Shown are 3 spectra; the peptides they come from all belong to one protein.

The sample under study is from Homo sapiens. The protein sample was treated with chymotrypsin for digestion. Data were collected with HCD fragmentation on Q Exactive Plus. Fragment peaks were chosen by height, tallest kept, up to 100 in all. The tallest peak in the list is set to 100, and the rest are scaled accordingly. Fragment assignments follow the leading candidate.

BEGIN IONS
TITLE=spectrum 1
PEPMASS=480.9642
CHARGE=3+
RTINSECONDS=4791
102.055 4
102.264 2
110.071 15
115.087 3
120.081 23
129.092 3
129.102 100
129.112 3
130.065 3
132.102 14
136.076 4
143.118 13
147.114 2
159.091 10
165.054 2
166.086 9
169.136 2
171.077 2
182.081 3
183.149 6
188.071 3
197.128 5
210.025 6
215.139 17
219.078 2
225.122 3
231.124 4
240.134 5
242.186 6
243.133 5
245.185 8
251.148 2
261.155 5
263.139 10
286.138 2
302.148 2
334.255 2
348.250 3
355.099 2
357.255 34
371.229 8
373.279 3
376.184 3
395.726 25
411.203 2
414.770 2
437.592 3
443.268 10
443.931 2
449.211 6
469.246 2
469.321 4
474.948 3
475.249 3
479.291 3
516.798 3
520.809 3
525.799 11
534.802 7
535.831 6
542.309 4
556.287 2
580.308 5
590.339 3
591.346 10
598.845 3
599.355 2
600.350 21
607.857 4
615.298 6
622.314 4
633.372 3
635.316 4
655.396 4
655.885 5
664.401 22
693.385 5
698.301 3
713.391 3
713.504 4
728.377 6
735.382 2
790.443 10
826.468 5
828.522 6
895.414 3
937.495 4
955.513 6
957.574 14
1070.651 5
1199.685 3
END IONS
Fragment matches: y1 +L 132.102, y2 +L 245.185, y3 +K 373.279, y6 +LRA 713.504, y6²⁺ 357.255, y7 +D 828.522, y7²⁺ 414.770, y8 +E 957.574, y8²⁺ 479.291, y9 +I 1070.651, y9²⁺ 535.831, y10 +E 1199.685, y10²⁺ 600.350, y11²⁺ +K 664.401, y11³⁺ 443.268, b2 +IK 242.186, b3 +E 371.229, b6 +IED 728.377, b9²⁺ +LRA 534.802, b10²⁺ +K 598.845, b11²⁺ +L 655.396, y10-H2O²⁺ 591.346, y11-NH3²⁺ 655.885, b9-H2O²⁺ 525.799, b10-NH3²⁺ 590.339, internal LRAK 469.321, immonium E 102.055, immonium R 129.112
Proposed sequence: IKEIEDLRAKLL - 99%

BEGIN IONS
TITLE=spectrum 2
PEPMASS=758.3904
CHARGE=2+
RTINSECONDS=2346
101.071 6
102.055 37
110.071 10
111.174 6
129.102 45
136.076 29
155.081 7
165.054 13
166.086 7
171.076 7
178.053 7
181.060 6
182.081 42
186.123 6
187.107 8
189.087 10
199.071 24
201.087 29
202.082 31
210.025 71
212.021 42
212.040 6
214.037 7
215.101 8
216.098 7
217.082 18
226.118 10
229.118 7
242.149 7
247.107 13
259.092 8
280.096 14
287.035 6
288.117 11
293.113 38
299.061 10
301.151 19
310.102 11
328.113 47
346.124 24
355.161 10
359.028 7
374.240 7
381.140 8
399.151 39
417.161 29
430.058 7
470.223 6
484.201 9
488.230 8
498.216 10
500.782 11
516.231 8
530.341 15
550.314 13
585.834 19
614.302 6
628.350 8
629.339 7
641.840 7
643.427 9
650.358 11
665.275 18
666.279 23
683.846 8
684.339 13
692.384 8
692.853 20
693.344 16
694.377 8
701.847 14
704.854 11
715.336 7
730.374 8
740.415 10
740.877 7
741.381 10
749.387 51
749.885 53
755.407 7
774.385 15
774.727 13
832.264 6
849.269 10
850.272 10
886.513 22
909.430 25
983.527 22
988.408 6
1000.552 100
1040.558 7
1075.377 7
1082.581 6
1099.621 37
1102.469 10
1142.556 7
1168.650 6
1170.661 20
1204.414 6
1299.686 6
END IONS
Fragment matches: y3 +KNL 374.240, y4 +R 530.341, y5 +L 643.427, y7 +EN 886.513, y8 +N 1000.552, y8²⁺ 500.782, y9 +V 1099.621, y9²⁺ 550.314, y10 +A 1170.661, y10²⁺ 585.834, y11²⁺ +E 650.358, b2 +ES 217.082, b3 +E 346.124, b4 +A 417.161, b5 +V 516.231, b10 1142.556, b12²⁺ +KN 692.853, y2-NH3 229.118, y8-NH3 983.527, y11-NH3²⁺ 641.840, b2-H2O 199.071, b3-H2O 328.113, b4-H2O 399.151, b5-H2O 498.216, b12-H2O²⁺ 683.846, b12-NH3²⁺ 684.339, a1 102.055, a2 189.087, p-H2O²⁺ 749.387, p-NH3²⁺ 749.885, internal EA 201.087, internal SEA 288.117
Proposed sequence: ESEAVNENLRKNL - 99%

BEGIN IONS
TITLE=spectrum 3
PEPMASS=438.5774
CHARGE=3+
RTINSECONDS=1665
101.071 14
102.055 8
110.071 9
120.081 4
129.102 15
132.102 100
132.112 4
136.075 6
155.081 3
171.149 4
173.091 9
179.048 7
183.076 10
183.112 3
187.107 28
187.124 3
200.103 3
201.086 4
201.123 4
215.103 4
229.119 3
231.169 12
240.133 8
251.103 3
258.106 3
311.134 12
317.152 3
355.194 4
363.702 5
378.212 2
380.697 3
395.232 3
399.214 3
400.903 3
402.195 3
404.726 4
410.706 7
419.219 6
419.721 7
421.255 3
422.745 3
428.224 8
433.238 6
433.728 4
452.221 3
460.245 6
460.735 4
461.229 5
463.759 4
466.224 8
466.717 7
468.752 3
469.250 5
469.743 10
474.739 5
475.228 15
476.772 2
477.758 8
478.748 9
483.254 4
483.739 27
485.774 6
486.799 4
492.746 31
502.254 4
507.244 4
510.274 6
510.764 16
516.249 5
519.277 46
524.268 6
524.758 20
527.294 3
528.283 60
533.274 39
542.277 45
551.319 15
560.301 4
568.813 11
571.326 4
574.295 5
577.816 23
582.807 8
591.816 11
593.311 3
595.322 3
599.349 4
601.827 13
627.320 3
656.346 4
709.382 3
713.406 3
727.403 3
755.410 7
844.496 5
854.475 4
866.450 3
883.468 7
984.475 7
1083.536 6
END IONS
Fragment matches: y1 +L 132.102, y2 +V 231.169, b2 +EA 201.086, b7²⁺ 428.224, b8 +E 984.475, b8²⁺ 492.746, b9 +V 1083.536, b9²⁺ 542.277, b10²⁺ +V 591.816, b2-H2O 183.076, b3-H2O 311.134, b5-H2O 595.322, b6-H2O 709.382, b6-H2O²⁺ 355.194, b7-H2O²⁺ 419.219, b8-H2O²⁺ 483.739, b9-H2O²⁺ 533.274, b10-H2O²⁺ 582.807, a1 102.055, a2 173.091, immonium Q 101.071
Proposed sequence: EAQKRNQEVVL - 98%

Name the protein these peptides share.
Kinesin-like protein KIF21A (KIF21A, Q7Z4S6).